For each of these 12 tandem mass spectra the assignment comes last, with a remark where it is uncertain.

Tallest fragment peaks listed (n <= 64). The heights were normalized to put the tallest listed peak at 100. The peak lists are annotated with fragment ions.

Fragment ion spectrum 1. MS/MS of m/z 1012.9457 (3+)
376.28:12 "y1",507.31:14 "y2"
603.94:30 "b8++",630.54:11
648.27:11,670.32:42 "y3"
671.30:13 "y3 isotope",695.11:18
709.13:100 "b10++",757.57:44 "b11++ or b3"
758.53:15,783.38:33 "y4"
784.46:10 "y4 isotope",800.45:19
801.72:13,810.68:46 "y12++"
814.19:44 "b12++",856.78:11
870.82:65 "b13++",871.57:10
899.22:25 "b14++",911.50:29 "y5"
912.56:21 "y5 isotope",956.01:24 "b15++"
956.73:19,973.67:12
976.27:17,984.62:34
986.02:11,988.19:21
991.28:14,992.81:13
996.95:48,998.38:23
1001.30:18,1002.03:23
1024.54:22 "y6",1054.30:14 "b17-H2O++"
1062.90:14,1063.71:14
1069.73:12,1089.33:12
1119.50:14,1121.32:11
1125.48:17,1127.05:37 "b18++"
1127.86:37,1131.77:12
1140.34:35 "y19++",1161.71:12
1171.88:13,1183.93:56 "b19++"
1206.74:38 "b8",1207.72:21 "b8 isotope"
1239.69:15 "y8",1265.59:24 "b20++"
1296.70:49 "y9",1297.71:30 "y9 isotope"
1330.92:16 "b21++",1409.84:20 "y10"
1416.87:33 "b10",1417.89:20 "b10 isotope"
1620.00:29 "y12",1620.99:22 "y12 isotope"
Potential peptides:
  (tmt)-GK(tmt)LPPGPTPLPIIGNTLQIYMK(tmt) selected as M+1, 99%

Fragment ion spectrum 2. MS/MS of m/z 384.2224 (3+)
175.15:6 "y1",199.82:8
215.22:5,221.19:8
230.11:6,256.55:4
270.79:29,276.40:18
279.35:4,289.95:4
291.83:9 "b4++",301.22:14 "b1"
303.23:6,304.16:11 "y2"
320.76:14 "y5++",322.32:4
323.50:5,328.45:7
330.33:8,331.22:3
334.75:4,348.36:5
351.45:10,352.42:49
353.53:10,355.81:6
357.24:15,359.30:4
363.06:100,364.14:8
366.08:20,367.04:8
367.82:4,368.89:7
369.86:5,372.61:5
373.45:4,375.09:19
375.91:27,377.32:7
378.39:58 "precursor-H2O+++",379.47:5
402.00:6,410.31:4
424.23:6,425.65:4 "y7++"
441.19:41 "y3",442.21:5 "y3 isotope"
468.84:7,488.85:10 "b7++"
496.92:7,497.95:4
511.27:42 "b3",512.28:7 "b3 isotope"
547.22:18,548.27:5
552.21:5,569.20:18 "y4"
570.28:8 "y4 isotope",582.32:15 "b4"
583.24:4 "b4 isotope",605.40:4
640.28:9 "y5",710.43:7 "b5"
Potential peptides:
  (tmt)-APLAQHER, 99%
Precursor error: -0.3 ppm

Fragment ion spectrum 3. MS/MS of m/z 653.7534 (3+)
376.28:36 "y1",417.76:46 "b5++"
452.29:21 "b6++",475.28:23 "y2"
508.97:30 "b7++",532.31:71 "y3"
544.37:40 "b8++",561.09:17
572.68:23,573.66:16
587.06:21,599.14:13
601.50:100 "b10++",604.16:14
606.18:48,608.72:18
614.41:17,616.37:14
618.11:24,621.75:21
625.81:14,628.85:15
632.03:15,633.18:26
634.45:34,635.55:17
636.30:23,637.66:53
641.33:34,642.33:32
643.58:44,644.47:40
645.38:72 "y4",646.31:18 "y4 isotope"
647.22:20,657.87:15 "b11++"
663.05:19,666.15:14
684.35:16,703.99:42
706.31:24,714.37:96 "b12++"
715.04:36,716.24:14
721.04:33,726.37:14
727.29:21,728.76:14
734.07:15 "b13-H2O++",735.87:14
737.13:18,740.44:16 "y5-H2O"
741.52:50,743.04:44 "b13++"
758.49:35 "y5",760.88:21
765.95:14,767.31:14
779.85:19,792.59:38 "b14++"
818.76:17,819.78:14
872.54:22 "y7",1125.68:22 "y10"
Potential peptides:
  (tmt)-LLIHQS(-h2o)LAGGIIGVK(tmt), 90%
Precursor error: -3.2 ppm

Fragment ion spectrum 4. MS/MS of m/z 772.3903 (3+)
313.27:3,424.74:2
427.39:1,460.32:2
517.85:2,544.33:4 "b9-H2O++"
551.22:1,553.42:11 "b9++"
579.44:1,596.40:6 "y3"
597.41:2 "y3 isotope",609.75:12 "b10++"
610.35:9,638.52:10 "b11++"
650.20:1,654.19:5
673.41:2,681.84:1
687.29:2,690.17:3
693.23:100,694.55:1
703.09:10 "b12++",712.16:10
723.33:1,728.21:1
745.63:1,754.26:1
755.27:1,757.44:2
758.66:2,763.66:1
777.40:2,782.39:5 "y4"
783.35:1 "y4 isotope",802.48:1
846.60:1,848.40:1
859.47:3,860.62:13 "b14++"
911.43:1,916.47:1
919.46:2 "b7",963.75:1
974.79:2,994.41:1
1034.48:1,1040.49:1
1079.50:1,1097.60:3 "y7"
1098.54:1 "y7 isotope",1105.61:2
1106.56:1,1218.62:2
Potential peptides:
  (tmt)-M(ox)ATEVAADALGEEWK(tmt)GY, 90%
Precursor error: -2.9 ppm

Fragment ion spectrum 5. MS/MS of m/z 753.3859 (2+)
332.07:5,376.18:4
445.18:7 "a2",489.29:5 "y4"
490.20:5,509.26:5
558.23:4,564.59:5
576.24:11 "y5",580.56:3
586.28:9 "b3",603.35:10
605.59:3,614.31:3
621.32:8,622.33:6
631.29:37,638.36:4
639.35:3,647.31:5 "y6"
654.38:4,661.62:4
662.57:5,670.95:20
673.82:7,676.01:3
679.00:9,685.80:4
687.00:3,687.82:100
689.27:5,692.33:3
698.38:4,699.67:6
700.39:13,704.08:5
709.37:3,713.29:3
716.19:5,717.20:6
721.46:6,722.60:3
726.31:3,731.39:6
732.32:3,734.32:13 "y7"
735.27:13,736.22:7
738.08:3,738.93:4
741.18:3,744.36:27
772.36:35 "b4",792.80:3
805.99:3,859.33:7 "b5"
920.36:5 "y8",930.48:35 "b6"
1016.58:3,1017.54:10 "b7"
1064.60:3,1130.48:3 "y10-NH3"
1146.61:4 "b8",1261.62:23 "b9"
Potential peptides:
  (tmt)-ENLWSASEDLL, 99%
Precursor error: -2.6 ppm

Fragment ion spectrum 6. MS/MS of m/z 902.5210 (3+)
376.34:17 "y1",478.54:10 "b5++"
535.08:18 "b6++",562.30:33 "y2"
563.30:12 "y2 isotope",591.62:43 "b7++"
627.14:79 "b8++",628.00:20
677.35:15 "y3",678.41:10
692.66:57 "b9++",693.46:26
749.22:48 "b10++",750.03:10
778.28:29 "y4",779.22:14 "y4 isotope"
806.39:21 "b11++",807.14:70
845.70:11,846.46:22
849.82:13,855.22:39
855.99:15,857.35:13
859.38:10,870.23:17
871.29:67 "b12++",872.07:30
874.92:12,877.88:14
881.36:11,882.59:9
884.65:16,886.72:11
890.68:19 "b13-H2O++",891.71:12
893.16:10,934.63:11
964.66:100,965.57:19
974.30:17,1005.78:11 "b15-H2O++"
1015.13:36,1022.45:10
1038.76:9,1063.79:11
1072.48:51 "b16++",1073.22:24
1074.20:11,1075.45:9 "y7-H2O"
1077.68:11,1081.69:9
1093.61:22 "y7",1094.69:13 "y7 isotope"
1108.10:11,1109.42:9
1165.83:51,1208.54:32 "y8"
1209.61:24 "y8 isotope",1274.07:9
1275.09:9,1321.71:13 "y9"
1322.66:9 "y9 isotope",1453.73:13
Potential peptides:
  (tmt)-VK(tmt)VLGILAMIDEGETDWK(tmt) selected as M+1, 99%

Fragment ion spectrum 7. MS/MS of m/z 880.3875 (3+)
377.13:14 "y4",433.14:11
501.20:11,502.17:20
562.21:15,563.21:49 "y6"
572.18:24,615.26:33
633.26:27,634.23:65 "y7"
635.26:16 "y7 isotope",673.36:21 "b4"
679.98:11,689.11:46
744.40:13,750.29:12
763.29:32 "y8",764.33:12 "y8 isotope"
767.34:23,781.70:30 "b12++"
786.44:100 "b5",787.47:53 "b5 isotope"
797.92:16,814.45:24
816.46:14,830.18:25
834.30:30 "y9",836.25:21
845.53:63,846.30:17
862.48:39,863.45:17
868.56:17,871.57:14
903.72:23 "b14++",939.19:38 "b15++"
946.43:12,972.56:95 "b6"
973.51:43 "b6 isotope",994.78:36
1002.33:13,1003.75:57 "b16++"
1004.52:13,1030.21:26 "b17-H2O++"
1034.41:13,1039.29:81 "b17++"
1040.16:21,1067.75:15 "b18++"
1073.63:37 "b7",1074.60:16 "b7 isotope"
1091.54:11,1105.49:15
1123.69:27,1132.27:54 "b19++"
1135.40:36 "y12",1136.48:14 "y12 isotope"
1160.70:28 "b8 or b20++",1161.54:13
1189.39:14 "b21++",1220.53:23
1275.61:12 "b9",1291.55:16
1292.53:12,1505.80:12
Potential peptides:
  (tmt)-DNLTLWTSDTQGDEAEAGEGGEN(deam), 45%
  (tmt)-DNLTLWTSDTQGDEAEAGEGGEN selected as M+1, 20%
  (tmt)-DNLTLWTSDTQ(deam)GDEAEAGEGGEN, 5%

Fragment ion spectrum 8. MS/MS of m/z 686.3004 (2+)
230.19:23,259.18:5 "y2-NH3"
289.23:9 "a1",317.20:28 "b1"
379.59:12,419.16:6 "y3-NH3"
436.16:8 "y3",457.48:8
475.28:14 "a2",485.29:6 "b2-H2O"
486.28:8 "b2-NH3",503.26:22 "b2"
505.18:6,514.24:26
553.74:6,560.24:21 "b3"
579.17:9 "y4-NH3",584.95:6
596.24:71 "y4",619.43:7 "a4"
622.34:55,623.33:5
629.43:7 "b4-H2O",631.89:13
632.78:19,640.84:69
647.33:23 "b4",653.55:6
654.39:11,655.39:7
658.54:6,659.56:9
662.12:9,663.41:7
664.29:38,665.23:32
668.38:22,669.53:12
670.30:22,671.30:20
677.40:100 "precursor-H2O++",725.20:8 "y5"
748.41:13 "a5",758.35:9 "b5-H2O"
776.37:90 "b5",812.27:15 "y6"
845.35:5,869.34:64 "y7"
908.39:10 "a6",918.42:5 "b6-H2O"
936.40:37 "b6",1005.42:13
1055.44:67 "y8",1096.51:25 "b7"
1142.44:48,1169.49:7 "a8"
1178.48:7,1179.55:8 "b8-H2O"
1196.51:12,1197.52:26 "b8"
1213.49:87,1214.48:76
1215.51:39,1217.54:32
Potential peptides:
  (tmt)-SWGSEC(cam)C(cam)TR, 99%
Precursor error: -3.5 ppm

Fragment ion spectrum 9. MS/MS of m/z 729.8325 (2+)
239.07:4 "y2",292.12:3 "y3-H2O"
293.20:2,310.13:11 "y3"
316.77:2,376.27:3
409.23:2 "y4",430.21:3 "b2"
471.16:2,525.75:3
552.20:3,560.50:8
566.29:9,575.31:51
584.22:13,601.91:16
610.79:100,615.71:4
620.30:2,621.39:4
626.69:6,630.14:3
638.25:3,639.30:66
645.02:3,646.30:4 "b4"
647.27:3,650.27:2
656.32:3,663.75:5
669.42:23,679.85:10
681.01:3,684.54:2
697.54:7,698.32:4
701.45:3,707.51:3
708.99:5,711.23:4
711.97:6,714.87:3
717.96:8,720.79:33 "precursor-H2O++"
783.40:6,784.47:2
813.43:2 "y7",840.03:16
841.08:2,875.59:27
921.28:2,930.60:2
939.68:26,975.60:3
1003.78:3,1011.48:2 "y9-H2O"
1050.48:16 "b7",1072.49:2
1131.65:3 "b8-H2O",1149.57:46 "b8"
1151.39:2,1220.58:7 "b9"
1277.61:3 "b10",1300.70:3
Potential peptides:
  (tmt)-SLSEDC(cam)EVAGY, 99%
Precursor error: -2.9 ppm

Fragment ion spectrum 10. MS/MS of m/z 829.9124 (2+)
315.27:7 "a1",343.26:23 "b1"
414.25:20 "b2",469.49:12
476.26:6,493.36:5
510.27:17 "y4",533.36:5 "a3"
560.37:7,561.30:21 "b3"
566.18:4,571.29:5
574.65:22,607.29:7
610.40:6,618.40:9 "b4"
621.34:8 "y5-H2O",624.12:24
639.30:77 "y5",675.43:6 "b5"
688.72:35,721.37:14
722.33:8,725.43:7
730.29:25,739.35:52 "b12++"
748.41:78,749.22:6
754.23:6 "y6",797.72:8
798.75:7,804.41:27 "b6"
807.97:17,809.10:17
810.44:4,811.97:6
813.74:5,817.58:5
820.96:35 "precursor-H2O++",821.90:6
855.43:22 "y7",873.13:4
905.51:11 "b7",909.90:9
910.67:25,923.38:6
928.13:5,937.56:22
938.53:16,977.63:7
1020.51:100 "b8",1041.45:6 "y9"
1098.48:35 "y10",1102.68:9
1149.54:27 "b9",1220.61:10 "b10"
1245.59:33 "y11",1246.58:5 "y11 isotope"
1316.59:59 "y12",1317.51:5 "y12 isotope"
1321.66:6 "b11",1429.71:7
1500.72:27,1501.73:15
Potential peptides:
  (tmt)-IAFGGETDEATRY, 99%
Precursor error: -2.9 ppm

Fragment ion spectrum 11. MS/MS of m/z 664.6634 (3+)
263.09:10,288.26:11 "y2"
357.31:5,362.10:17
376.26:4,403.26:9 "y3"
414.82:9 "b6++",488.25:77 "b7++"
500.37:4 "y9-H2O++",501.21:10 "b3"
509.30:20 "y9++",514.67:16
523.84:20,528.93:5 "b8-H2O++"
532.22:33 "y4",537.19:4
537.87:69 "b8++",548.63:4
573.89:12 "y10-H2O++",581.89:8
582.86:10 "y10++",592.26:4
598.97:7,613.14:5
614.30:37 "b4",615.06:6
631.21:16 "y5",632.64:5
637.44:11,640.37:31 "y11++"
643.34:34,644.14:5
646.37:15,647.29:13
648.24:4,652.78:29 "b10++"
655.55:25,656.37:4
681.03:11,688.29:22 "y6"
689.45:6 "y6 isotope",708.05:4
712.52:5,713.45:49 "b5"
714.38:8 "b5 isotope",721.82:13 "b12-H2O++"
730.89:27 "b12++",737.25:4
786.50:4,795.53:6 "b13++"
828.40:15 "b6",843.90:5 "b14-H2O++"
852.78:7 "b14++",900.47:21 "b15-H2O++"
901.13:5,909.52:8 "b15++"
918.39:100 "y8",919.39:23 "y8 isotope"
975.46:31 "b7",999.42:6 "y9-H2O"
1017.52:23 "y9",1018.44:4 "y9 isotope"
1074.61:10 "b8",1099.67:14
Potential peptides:
  (tmt)-EAALVDM(ox)VN(deam)DGVEDLR, 95%
Precursor error: -1.8 ppm

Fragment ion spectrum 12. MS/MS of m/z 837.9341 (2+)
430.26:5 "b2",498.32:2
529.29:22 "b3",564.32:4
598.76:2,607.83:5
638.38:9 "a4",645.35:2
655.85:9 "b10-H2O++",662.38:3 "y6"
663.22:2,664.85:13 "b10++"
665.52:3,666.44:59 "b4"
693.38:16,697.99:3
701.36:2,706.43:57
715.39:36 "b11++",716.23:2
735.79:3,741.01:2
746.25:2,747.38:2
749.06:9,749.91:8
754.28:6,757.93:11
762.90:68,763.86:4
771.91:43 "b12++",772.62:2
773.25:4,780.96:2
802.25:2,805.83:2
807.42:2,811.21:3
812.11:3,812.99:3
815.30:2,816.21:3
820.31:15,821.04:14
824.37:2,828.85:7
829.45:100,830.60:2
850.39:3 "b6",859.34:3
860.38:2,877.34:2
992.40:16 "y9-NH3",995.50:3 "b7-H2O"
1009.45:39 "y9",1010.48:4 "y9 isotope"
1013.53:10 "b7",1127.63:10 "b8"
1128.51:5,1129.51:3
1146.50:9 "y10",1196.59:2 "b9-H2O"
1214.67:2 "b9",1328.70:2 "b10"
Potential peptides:
  (tmt)-SIVHPSYNSNTLN, 99%
Precursor error: -2.4 ppm

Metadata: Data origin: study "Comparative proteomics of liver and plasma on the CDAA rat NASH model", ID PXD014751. Material from Rattus norvegicus was analysed. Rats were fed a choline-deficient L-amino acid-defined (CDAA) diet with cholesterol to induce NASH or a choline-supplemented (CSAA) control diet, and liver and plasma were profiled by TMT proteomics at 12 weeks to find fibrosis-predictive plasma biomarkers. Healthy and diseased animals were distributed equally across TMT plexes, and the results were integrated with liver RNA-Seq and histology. Sample conditions: strain: Han Wistar (RjHan:WI); time: 12 weeks on diet; diet: CDAA and CSAA animals mixed in one TMT plex. Digest: trypsin. The mass spectrometer used was Orbitrap Fusion Lumos, with CID as the fragmentation method. Low-resolution MS/MS; allow 0.5 m/z on fragment masses.